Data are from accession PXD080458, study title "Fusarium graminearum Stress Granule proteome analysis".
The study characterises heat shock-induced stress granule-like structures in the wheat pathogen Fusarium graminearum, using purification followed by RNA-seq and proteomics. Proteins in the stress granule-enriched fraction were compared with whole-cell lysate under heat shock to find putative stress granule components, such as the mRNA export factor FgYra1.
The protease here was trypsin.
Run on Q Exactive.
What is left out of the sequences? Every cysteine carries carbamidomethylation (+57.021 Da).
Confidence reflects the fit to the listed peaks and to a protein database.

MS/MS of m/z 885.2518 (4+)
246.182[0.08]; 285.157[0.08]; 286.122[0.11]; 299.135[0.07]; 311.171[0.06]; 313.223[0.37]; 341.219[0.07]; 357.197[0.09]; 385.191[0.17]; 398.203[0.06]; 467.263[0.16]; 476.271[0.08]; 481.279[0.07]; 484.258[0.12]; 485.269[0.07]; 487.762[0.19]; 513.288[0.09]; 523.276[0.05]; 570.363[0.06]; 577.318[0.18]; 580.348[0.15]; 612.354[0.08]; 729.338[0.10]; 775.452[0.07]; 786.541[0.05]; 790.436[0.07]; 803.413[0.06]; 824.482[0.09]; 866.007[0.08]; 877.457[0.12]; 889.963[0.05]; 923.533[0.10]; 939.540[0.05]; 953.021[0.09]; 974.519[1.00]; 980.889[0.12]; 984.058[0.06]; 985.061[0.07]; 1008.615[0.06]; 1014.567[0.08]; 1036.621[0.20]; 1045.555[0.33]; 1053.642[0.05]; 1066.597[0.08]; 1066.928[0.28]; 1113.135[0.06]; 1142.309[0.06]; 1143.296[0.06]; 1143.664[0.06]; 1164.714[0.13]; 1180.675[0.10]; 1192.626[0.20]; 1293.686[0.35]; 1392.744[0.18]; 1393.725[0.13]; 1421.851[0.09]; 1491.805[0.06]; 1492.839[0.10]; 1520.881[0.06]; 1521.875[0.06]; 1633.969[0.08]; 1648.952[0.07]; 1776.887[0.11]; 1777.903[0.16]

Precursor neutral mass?
The neutral mass is 3536.978 Da, from (m/z − 1.00728) × 4.

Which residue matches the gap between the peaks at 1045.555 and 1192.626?
The gap equals 147.071 and corresponds to phenylalanine (F), which has a residue mass of 147.068.

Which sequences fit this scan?
IGGIGTVPVGRIETGIIKPGMVVTFAPSNVTTEVK [near certain, 99%]

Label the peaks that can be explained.
246.182 is y2, 476.271 is y4, 577.318 is y5, 790.436 is y7, 877.457 is y8, 974.519 is y9, 487.762 is y9^2+, 1045.555 is y10, 523.276 is y10^2+, 1192.626 is y11, 1293.686 is y12, 1392.744 is y13, 1491.805 is y14, 953.021 is y18^2+, 980.889 is y28^3+, 1066.597 is y31^3+, 1142.309 is y34^3+, 341.219 is b4, 1520.881 is b16, 1633.969 is b17, 803.413 is y15-NH3^2+, 481.279 is b6-H2O, 580.348 is b7-H2O, 313.223 is a4, 285.157 is internal GGIG, 286.122 is internal PGM, 299.135 is internal PSN, 385.191 is internal PGMV, 398.203 is internal PSNV, 484.258 is internal PGMVV, 1066.928 is y31^3+ M+1, 1521.875 is b16 M+1

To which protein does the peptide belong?
Elongation factor 1-alpha (TEF1, A0A2H3GTB6, Gibberella zeae), residues 255 to 289; the same sequence is also encoded elsewhere (other genes: 1).